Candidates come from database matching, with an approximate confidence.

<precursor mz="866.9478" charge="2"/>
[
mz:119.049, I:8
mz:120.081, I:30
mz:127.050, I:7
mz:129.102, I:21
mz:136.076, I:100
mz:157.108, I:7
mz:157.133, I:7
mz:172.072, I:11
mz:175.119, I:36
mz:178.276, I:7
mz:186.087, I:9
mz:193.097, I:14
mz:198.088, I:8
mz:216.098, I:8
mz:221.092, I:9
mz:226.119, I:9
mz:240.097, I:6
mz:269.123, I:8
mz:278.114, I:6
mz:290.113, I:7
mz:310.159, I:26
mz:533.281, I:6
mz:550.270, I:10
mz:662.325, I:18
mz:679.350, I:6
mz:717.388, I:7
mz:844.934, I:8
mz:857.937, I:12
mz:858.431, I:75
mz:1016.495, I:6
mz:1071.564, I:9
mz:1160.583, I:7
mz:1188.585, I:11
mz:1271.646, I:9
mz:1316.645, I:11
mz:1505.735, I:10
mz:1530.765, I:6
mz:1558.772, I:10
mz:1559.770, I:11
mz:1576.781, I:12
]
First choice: RASFAEK[Biotin]TAQLER
Confidence: 90%
Lower-ranked matches: none found
PTMs: biotinylation on K7
Elemental formula: C74H121N23O23S
Mass error: +4.9 ppm
Species: Mus musculus
Measured neutral mass: 1731.881 Da
Annotated peaks:
  175.119 y_1
  717.388 y_6
  1071.564 y_7
  1271.646 y_9
  1505.735 y_11
  1576.781 y_12
  533.281 b_5
  662.325 b_6
  1016.495 b_7
  1188.585 b_9
  1316.645 b_10
  1558.772 b_12
  157.108 y_1-H2O
  1559.770 y_12-NH3
  550.270 b_8-H2O++
  1160.583 a_9
  1530.765 a_12
  857.937 precursor-H2O++
  858.431 precursor-NH3++
  120.081 immonium F

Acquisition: The biological material was derived from Mus musculus. Protein digestion was performed with trypsin. MS/MS on LTQ Orbitrap, fragmentation by HCD.